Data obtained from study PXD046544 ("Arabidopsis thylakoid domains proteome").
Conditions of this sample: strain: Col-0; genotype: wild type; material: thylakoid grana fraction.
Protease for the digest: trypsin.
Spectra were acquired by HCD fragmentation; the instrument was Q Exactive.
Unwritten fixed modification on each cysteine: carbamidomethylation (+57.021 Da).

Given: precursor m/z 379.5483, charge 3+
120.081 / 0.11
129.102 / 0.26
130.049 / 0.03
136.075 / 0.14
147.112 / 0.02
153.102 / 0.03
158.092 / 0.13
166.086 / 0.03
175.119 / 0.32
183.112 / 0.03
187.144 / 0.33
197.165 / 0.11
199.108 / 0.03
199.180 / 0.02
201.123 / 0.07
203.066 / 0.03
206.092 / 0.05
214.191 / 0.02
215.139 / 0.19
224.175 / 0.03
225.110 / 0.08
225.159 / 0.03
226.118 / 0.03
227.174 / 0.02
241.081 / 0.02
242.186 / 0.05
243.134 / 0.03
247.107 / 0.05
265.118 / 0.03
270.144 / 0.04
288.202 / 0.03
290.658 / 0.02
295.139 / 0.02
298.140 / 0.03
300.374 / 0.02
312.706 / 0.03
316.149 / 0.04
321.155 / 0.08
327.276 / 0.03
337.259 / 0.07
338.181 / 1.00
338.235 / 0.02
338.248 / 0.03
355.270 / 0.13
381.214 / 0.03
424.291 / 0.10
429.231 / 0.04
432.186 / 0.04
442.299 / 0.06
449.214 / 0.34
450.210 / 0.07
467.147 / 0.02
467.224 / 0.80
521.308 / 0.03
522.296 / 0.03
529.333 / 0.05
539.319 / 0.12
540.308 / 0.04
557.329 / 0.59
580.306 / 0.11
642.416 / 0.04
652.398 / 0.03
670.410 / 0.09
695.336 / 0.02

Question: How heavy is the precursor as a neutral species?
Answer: The calculation (m/z − 1.00728) × 3 returns 1135.623 Da.

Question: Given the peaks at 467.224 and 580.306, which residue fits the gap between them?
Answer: The gap comes to 113.082. The residue that fits is leucine or isoleucine (L/I), residue mass 113.084.

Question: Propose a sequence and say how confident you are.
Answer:
* KLLSDLEYR (0.99)

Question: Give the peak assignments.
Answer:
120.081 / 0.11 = ?
129.102 / 0.26 = ?
130.049 / 0.03 = ?
136.075 / 0.14 = immonium Y
147.112 / 0.02 = ?
153.102 / 0.03 = ?
158.092 / 0.13 = y1-NH3
166.086 / 0.03 = ?
175.119 / 0.32 = y1
183.112 / 0.03 = LS-H2O internal
187.144 / 0.33 = ?
197.165 / 0.11 = ?
199.108 / 0.03 = ?
199.180 / 0.02 = LL-CO internal
201.123 / 0.07 = LS internal
203.066 / 0.03 = SD internal
206.092 / 0.05 = ?
214.191 / 0.02 = a2
215.139 / 0.19 = LE-CO internal
224.175 / 0.03 = b2-H2O
225.110 / 0.08 = y3-H2O^2
225.159 / 0.03 = b2-NH3
226.118 / 0.03 = ?
227.174 / 0.02 = LL internal
241.081 / 0.02 = ?
242.186 / 0.05 = b2
243.134 / 0.03 = LE internal
247.107 / 0.05 = ?
265.118 / 0.03 = ?
270.144 / 0.04 = ?
288.202 / 0.03 = ?
290.658 / 0.02 = y4^2
295.139 / 0.02 = ?
298.140 / 0.03 = LSD-H2O internal
300.374 / 0.02 = ?
312.706 / 0.03 = ?
316.149 / 0.04 = LSD internal
321.155 / 0.08 = y2-NH3
327.276 / 0.03 = a3
337.259 / 0.07 = b3-H2O
338.181 / 1.00 = y2
338.235 / 0.02 = ?
338.248 / 0.03 = ?
355.270 / 0.13 = b3
381.214 / 0.03 = ?
424.291 / 0.10 = b4-H2O
429.231 / 0.04 = LLSD internal
432.186 / 0.04 = ?
442.299 / 0.06 = b4
449.214 / 0.34 = y3-H2O
450.210 / 0.07 = ?
467.147 / 0.02 = ?
467.224 / 0.80 = y3
521.308 / 0.03 = ?
522.296 / 0.03 = ?
529.333 / 0.05 = a5
539.319 / 0.12 = b5-H2O
540.308 / 0.04 = ?
557.329 / 0.59 = b5
580.306 / 0.11 = y4
642.416 / 0.04 = a6
652.398 / 0.03 = b6-H2O
670.410 / 0.09 = b6
695.336 / 0.02 = y5

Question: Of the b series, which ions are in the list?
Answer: b2, b3, b4, b5 and b6.

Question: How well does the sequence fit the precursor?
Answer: Calculated m/z: 379.5485; error: -0.6 ppm.

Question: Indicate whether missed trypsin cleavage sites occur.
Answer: Total missed: 1 (after K1).

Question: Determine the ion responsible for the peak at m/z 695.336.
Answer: Peak at m/z 695.336, assigned y5: the last 5 residues (DLEYR), charge 1+.